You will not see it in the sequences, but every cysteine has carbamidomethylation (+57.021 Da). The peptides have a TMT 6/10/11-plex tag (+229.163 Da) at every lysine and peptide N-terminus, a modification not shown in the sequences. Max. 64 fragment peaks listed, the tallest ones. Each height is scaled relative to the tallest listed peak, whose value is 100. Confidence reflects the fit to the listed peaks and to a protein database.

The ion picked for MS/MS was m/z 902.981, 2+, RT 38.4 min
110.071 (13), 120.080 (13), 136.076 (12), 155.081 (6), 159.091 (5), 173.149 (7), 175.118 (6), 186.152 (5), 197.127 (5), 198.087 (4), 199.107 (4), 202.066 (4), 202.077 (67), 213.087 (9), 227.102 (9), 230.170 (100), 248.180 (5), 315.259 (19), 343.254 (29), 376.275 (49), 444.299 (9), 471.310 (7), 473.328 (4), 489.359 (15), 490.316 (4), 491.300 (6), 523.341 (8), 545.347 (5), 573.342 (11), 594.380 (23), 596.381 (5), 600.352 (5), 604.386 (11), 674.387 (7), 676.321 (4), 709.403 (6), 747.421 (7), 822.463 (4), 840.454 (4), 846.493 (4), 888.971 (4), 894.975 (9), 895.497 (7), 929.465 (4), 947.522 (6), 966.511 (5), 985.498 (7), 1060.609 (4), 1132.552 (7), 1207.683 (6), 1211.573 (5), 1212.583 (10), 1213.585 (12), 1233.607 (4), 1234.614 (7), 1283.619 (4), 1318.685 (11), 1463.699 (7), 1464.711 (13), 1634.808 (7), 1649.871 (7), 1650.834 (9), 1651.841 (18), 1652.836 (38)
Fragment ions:
mz,ion
376.28,y1
523.34,y2
594.38,y3
709.40,y4
840.45,y5
343.25,b1
444.30,b2
573.34,b3
674.39,b4
1211.57,b9
315.26,a1
545.35,a3
120.08,Imm-F
230.17,intact tag
Interpretation: ITETFGSMDAFK (secure)
Modified residues: only the fixed ones
Molecular formula: C76[13C]8H131N15[15N]2O24S
Monoisotopic mass: 1803.9483 Da
Explained intensity: 39%
Source protein: Superoxide dismutase (EU348_12600, A0A411DNS1)
Protein positions: 119-130
Cleavage: one end was not made by the enzyme
Order not shown by the fragments: F5-S7

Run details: The sample material stems from Chryseobacterium sp. P567. Cells lysed in 8 M urea/1% SDS with sonication, BCA quantified, reduced, alkylated, digested; peptides TMT-labelled, pooled, fractionated by high-pH C18 UPLC; fractions analysed on Orbitrap Exploris 480. Recorded for this sample: strain: WX1; material: cells; time: 24 h; medium: doxycycline degradation medium. The peptides result from digestion with trypsin. Fragmentation: HCD; instrument: Orbitrap Exploris 480.